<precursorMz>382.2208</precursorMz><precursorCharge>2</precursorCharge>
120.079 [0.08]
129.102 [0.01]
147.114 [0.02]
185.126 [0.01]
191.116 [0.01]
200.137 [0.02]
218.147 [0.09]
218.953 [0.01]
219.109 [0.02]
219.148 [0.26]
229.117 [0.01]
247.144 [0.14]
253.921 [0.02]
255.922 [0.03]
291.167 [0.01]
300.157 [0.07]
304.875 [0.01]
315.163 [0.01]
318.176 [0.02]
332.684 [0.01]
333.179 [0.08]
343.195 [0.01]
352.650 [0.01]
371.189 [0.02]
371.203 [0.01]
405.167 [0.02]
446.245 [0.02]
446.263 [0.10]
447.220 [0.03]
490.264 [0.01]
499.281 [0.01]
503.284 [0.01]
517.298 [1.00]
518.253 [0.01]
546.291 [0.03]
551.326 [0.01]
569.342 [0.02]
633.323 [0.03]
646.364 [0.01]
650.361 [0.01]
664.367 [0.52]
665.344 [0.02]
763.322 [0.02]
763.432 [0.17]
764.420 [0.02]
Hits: {"VFALDAK": 0.99}
Modified residues: none | Formula: C36H58N8O10 | Share of listed intensity explained: 86% | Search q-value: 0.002 | Observed mass: 762.427 Da | Residues whose order the peaks leave open: none
Peaks accounted for: 147.114 = y1, 218.147 = y2, 333.179 = y3, 446.263 = y4, 517.298 = y5, 664.367 = y6, 332.684 = y6 2+, 247.144 = b2, 318.176 = b3, 546.291 = b5, 129.102 = y1-H2O, 315.163 = y3-H2O, 499.281 = y5-H2O, 646.364 = y6-H2O, 219.148 = a2, 763.432 = precursor, 229.117 = internal-LD, 300.157 = internal-ALD, 120.079 = immonium F

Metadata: The proteins had been digested by trypsin. Spectra were acquired on Q Exactive HF.